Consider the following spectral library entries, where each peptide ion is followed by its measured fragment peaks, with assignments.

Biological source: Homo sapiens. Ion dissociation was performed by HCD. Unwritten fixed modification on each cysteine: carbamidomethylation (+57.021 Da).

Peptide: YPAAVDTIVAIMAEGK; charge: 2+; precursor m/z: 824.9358
120.08|33
129.10|12 [y1-H2O]
136.08|61 [imm(Y)]
169.10|33 [int. PA]
204.13|41 [y2]
233.13|42 [a2]
240.13|57 [int. PAA]
261.12|61 [b2]
288.12|26
311.21|33
315.17|13 [y3-H2O]
325.19|45
332.16|48 [b3]
339.20|33 [int. PAAV]
375.20|35 [a4]
403.20|47 [b4]
404.21|29 [y4]
454.23|29 [int. PAAVD]
501.27|13
502.26|26 [b5]
535.26|35 [y5]
617.29|26 [b6]
648.34|15 [y6]
719.38|57 [y7]
743.40|45 [y15²⁺]
818.44|61 [y8]
819.46|14
831.42|13 [b8]
931.51|30 [y9]
1001.53|13 [b10]
1032.58|45 [y10]
1051.54|50
1052.56|36
1147.60|100 [y11]
1189.65|45
1246.66|60 [y12]
1317.70|40 [y13]
1318.73|22
1388.75|31 [y14]
1389.75|33 [y14 isotope]
Confidence in the match: 99%

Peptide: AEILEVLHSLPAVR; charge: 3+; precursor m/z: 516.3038
110.07|20 [imm(H)]
120.08|62
155.08|30
173.09|99 [a2]
175.12|19 [y1]
199.18|29 [int. IL-CO]
201.09|85 [b2]
215.14|11 [int. EI-CO]
227.18|16 [int. IL]
229.12|12 [int. EV]
242.11|9
243.13|36 [int. EI]
287.16|46
314.17|22 [b3]
328.18|12
335.69|29
342.20|20 [int. LEV]
345.63|11
390.23|43 [y7²⁺]
442.28|64 [y4]
446.77|20 [y8²⁺]
476.26|37
496.31|11 [y9²⁺]
551.82|9 [y10-H2O²⁺]
555.36|23 [y5]
560.83|31 [y10²⁺]
573.32|76
583.32|12
600.31|19
617.37|56 [y11²⁺]
642.39|100 [y6]
670.37|49
673.91|53 [y12²⁺]
686.42|10
702.38|25
729.35|35
779.45|89 [y7]
876.43|25
892.53|45 [y8]
1120.65|11 [y10]
Confidence in the match: 99%

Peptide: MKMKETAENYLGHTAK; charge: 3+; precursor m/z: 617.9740
101.07|12
102.06|6 [imm(E)]
104.05|20 [imm(M)]
110.07|16 [imm(H)]
120.08|10
129.10|100 [y1-H2O]
130.05|5
130.09|7 [y1-NH3]
136.08|35 [imm(Y)]
137.12|22
147.08|5
147.11|11 [y1]
175.12|6
186.12|5
201.12|9 [y2-NH3]
228.13|5
229.12|7
250.12|4
260.14|12 [b2]
260.20|6
296.13|4 [int. GHT]
319.20|8 [y3]
360.16|7
391.18|6 [b3]
456.26|4 [y4]
513.28|27 [y5]
559.81|9
609.83|4
626.36|21 [y6]
683.37|5
758.42|7
789.43|8 [y7]
796.89|5 [y14²⁺]
797.39|6 [y14²⁺ isotope]
825.90|5
826.41|8
903.46|7
949.45|4 [b8]
990.54|9
1063.49|5 [b9]
Confidence in the match: 99%